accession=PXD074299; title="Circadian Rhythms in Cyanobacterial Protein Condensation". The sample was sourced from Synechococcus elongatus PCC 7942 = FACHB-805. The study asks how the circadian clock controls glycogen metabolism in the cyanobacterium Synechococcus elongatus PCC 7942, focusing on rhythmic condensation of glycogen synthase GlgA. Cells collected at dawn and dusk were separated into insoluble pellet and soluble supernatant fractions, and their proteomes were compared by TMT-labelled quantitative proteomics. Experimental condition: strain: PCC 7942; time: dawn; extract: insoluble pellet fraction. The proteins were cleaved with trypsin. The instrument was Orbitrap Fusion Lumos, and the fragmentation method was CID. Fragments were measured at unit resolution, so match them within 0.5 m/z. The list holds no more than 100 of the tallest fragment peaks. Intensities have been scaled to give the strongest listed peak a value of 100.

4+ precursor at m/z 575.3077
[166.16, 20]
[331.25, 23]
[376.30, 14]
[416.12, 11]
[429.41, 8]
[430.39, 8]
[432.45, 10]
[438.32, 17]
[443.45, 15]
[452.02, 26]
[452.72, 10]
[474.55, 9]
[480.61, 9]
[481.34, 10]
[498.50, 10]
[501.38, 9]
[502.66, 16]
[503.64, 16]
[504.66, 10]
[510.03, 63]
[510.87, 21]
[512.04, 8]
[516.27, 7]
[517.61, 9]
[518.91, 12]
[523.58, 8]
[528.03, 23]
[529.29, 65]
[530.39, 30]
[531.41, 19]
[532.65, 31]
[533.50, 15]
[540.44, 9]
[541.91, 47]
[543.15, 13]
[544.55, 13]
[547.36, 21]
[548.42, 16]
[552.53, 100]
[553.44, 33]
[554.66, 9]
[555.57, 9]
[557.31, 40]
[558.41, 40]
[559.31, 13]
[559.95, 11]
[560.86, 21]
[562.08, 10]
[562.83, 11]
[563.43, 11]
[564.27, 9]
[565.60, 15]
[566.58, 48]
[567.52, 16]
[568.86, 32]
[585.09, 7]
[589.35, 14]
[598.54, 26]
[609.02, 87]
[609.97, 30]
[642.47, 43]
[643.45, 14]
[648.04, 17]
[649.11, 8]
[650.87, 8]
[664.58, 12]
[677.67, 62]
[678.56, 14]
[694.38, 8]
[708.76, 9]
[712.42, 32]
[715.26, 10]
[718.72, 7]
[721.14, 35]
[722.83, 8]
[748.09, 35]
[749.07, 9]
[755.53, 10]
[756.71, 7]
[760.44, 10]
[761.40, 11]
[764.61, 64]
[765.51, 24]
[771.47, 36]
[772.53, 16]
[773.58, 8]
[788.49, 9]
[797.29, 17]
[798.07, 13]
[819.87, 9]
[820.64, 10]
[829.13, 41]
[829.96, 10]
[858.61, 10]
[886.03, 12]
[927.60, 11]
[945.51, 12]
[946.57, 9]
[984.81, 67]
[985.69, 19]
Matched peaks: 331.25 y(2) | 552.53 y(9) 2+ | 609.02 y(10) 2+ | 677.67 y(11) 2+ | 721.14 y(12) 2+ | 764.61 y(13) 2+ | 510.03 y(13) 3+ | 829.13 y(14) 2+ | 416.12 b(2) | 529.29 b(3) | 642.47 b(4) | 771.47 b(5) | 858.61 b(6) | 945.51 b(7) | 541.91 b(8) 2+ | 598.54 b(9) 2+ | 648.04 b(10) 2+ | 712.42 b(11) 2+ | 748.09 b(12) 2+ | 984.81 b(16) 2+ | 501.38 a(3) | 530.39 b(3) iso1 | 643.45 b(4) iso1 | 772.53 b(5) iso1 | 946.57 b(7) iso1
Match: [TMT6plex]-EGILESSHLVEAVVC[Carbamidomethyl]DRR
Confidence: 99%
PTMs: a TMT 6/10/11-plex tag on the N-terminus and carbamidomethylation on C15
Precursor mass error: +0.7 ppm
Intensity explained: 47%
Backbone bonds with an ion: 12 of 17
Residues whose order the peaks leave open: E1-G2, V13-D16